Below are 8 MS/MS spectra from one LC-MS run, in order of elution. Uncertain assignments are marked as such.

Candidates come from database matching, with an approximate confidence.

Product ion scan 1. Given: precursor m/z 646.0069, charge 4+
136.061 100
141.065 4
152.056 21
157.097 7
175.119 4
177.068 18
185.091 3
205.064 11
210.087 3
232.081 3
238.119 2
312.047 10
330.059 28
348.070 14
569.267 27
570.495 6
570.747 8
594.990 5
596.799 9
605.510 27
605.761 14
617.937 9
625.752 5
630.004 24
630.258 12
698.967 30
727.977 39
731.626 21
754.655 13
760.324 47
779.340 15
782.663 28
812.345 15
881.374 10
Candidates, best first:
  M[Oxidation]GPSGGEGMEPERRDS[Phospho]QDGSSYR, 50%
  M[Oxidation]GPS[Phospho]GGEGMEPERRDSQDGSSYR, 35%
The peaks do not settle the modification site.
Source protein: LIM and SH3 domain protein 1 (LASP1, Q14847)
What each peak is for the leading candidate: 141.065 b2-CH4SO; 175.119 y1; 177.068 a2; 205.064 b2; 238.119 b3-CH4SO; 569.267 y5; 594.990 y21⁴⁺; 630.004 parent-CH4SO⁴⁺; 630.258 parent-CH4SO⁴⁺ 13C; 731.626 y19³⁺; 812.345 y7

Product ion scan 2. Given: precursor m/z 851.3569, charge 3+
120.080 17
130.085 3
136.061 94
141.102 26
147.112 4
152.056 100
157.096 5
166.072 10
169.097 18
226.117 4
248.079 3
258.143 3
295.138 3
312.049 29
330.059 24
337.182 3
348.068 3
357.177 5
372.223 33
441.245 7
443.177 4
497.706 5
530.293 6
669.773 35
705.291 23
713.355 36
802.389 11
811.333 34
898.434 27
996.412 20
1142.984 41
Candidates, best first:
  APSEEELHGDQTDFGQGSQS[Phospho]PQK, 85%
Precursor error: -0.5 ppm; Source protein: Protein phosphatase Slingshot homolog 3 (SSH3, Q8TE77)
What each peak is: 120.080 immonium F; 130.085 y1-NH3; 141.102 a2; 147.112 y1; 169.097 b2; 226.117 int(PQ); 258.143 y2-NH3; 372.223 y3; 441.245 y4-H3PO4; 443.177 int(PSEE); 705.291 b13²⁺; 713.355 y7-H3PO4; 811.333 y7; 898.434 y9-H3PO4; 996.412 y9

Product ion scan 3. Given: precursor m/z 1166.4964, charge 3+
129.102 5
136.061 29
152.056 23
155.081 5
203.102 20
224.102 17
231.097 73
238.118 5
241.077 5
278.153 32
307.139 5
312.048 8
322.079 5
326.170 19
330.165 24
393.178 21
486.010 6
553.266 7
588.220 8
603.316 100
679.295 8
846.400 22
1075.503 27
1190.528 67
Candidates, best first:
  TEVPGS[Phospho]PAGTEGNC[Carbamidomethyl]QEATGPSTVDTQNEPLDMK, 50%
  TEVPGSPAGTEGNC[Carbamidomethyl]QEATGPS[Phospho]TVDTQNEPLDMK, 15%
  TEVPGSPAGTEGNC[Carbamidomethyl]QEAT[Phospho]GPSTVDTQNEPLDMK, 10%
  TEVPGSPAGT[Phospho]EGNC[Carbamidomethyl]QEATGPSTVDTQNEPLDMK, 5%
The peaks do not settle the modification site.
Source protein: Leucine-rich repeat flightless-interacting protein 1 (LRRFIP1, Q32MZ4)
What each peak is for the leading candidate: 129.102 y1-H2O; 155.081 int(PG); 203.102 a2; 231.097 b2; 278.153 y2; 322.079 int(PGS[Phospho]); 326.170 int(EVP); 330.165 b3; 393.178 y3; 603.316 y5; 846.400 y7; 1075.503 y9; 1190.528 y10

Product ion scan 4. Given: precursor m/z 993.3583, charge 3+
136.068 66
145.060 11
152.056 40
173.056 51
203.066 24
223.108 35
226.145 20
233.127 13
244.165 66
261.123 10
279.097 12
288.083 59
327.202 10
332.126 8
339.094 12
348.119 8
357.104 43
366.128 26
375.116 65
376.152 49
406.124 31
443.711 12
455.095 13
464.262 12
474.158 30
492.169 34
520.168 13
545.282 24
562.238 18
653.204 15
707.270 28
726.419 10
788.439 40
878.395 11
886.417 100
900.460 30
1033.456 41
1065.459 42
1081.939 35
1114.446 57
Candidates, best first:
  DGDSYDPY[Phospho]DFSDTEEEM[Oxidation]PQVHT[Phospho]PK, 35%
  DGDSYDPYDFS[Phospho]DTEEEM[Oxidation]PQVHT[Phospho]PK, 30%
  DGDSYDPYDFSDT[Phospho]EEEM[Oxidation]PQVHT[Phospho]PK, 25%
The peaks do not settle the modification site.
Source protein: DNA replication licensing factor MCM3 (MCM3, P25205)
What each peak is for the leading candidate: 145.060 a2; 173.056 b2; 203.066 int(DS); 244.165 y2; 279.097 int(YD); 288.083 b3; 327.202 y3-H3PO4; 348.119 int(DSY-H2O); 357.104 b4-H2O; 366.128 int(DSY); 375.116 b4; 376.152 int(YDP); 406.124 int(EEM[Oxidation]); 443.711 y7²⁺; 464.262 y4-H3PO4; 520.168 b5-H2O; 562.238 y4; 653.204 b6; 788.439 y7-H3PO4; 886.417 y7; 1033.456 y8; 1114.446 y18-H3PO4²⁺

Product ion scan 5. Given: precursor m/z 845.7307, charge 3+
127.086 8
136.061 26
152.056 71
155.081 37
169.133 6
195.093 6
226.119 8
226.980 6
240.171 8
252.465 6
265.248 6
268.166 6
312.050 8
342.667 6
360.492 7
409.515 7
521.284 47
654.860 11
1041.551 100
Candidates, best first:
  T[Phospho]PIQVESS[Phospho]PQPGLPAGEQLEGLK, 40%
  T[Phospho]PIQVES[Phospho]SPQPGLPAGEQLEGLK, 10%
  TPIQVES[Phospho]S[Phospho]PQPGLPAGEQLEGLK, 10%
The peaks do not settle the modification site.
What each peak is for the leading candidate: 127.086 int(PG-CO); 155.081 int(PG); 226.119 int(PQ); 268.166 int(PGL); 521.284 y10²⁺; 654.860 y13²⁺; 1041.551 y10

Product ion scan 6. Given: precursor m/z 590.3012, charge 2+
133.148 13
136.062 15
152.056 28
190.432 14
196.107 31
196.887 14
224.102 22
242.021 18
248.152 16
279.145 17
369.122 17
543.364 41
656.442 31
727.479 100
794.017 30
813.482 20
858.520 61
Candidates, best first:
  GS[Phospho]PMALLLAAR, 90%
Precursor error: -0.4 ppm; Source protein: Uncharacterized protein C6orf132 (C6orf132, Q5T0Z8)
What each peak is: 224.102 b3-H3PO4; 543.364 y5; 656.442 y6; 727.479 y7; 858.520 y8

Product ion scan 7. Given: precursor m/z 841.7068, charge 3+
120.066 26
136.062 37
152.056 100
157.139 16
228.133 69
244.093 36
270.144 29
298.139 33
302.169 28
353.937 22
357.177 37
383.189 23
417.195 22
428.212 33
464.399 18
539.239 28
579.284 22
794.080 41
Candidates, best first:
  LNEAQPSTIATSMRDS[Phospho]LIDS[Phospho]LT, 5%
  LNEAQPSTIATS[Phospho]MRDS[Phospho]LIDSLT, 5%
  LNEAQPSTIATS[Phospho]MRDSLIDS[Phospho]LT, 5%
  LNEAQPS[Phospho]TIATSMRDS[Phospho]LIDSLT, 5%
The peaks do not settle the modification site.
What each peak is for the leading candidate: 120.066 y1; 228.133 b2; 302.169 y3-H3PO4; 357.177 b3; 417.195 y4-H3PO4; 428.212 b4; 539.239 b5-NH3

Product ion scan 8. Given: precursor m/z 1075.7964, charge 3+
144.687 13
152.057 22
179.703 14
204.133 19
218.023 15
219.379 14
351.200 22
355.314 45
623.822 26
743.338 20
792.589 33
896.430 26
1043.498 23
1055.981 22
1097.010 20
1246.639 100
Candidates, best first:
  KLESS[Phospho]EENLS[Phospho]SEDEELPC[Carbamidomethyl]FQHLLFGK, 10%
  KLES[Phospho]SEENLS[Phospho]SEDEELPC[Carbamidomethyl]FQHLLFGK, 10%
  KLESS[Phospho]EENLSS[Phospho]EDEELPC[Carbamidomethyl]FQHLLFGK, 10%
  KLES[Phospho]SEENLSS[Phospho]EDEELPC[Carbamidomethyl]FQHLLFGK, 10%
The peaks do not settle the modification site.
What each peak is for the leading candidate: 204.133 y2; 351.200 y3; 623.822 y10²⁺; 1246.639 y10

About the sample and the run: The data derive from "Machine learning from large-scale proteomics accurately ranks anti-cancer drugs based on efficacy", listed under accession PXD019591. The analysed material came from Homo sapiens. Recorded for this sample: material: cancer cell line. The proteins underwent trypsin digestion. Spectra from Q Exactive Plus.